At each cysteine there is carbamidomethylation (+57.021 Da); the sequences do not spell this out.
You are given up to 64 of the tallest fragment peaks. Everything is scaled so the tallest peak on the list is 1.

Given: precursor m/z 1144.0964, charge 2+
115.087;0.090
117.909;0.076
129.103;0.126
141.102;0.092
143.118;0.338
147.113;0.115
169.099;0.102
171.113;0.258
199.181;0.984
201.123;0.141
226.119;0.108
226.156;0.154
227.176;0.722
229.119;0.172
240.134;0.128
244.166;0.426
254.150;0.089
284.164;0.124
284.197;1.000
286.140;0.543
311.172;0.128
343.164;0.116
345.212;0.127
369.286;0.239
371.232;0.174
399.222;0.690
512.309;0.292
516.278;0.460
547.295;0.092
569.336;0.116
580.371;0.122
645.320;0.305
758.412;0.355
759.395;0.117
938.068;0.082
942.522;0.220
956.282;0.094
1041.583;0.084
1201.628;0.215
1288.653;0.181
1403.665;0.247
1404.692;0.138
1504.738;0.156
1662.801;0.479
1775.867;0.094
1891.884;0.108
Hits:
1. IIGIDLGTTN[+0.9840]SCVAILEGNTPK (prob. 0.99)
Chemical formula: C98H167N25O35S | Monoisotopic mass: 2286.1777 Da | Precursor mass error: +0.2 ppm | Share of listed intensity explained: 79% | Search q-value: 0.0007 | Measured neutral mass: 2286.178 Da | Order taken from the database: I4-D5, G7-T8, A14-I15, G18-N19
Ion assignments:
129.103  y1-H2O
143.118  internal IG-CO
147.113  y1
171.113  internal IG
199.181  a2
201.123  internal ID-CO
226.156  y2-H2O
227.176  b2
229.119  internal ID
244.166  y2
284.197  b3
286.140  internal GID
345.212  y3
399.222  internal IGID
512.309  b5
516.278  y5
645.320  y6
758.412  y7
942.522  y9
1041.583  y10
1201.628  y11
1288.653  y12
1403.665  y13
1504.738  y14
1662.801  y16
1775.867  y17

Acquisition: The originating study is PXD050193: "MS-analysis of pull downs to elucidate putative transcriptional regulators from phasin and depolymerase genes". Taxonomy: Cupriavidus necator H16. Experimental condition: strain: Re2058/pCB113 (derived from H16); material: promoter pull-down eluate from crude protein extract; medium: mineral salts medium with canola oil and urea; treatment: promoter DNA pull-down. Protease used: trypsin. The instrument in this experiment was Q Exactive HF. Processing: isotope clusters collapsed and converted to charge 1; other peaks left as measured.